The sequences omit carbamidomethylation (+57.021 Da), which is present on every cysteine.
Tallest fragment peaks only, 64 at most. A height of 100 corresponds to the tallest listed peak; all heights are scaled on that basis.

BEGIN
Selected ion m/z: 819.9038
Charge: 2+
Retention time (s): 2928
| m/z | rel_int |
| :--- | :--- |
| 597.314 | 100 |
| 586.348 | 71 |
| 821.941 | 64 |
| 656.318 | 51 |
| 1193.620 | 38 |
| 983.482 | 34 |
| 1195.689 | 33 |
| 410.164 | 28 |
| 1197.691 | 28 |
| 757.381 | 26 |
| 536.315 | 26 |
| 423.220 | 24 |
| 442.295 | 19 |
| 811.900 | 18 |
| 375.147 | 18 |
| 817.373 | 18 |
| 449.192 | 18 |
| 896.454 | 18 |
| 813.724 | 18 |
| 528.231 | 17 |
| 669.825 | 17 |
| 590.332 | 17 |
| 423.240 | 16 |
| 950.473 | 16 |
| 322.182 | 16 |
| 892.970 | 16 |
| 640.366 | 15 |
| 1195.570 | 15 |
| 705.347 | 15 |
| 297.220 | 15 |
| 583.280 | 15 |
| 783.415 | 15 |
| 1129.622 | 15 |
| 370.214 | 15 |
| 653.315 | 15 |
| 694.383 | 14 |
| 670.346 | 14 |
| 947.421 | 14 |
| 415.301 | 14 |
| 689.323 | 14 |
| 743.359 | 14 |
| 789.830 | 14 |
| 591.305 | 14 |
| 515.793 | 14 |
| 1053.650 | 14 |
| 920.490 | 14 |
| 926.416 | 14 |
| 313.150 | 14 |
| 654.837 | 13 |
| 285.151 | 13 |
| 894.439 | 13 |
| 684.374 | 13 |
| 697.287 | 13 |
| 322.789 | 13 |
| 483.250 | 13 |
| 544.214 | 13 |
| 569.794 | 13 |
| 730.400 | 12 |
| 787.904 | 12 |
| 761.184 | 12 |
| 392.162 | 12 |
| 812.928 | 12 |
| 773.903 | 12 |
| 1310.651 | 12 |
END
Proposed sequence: ASTADPLSNM(+15.99)VLTFR (confidence 99%)
Molecular formula: C70H115N19O24S | Error: -9.3 ppm | Backbone bonds with an ion: 7 of 14 | Termini: one end was not made by the enzyme
Peaks accounted for: 322.182 [y2], 423.240 [y3], 536.315 [y4], 896.454 [y7], 983.482 [y8], 1193.620 [y10], 597.314 [y10^2], 654.837 [y11^2], 656.318 [b7], 743.359 [b8], 483.250 [y8-H2O^2], 1129.622 [y10-CH4SO], 313.150 [b4-H2O], 787.904 [precursor-CH4SO^2], 375.147 [int(STAD)]

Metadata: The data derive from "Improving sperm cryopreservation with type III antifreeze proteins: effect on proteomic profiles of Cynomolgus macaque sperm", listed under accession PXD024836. Sample conditions: organism: Macaca fascicularis; material: sperm. The proteins were cleaved with trypsin. MS instrument: timsTOF Pro.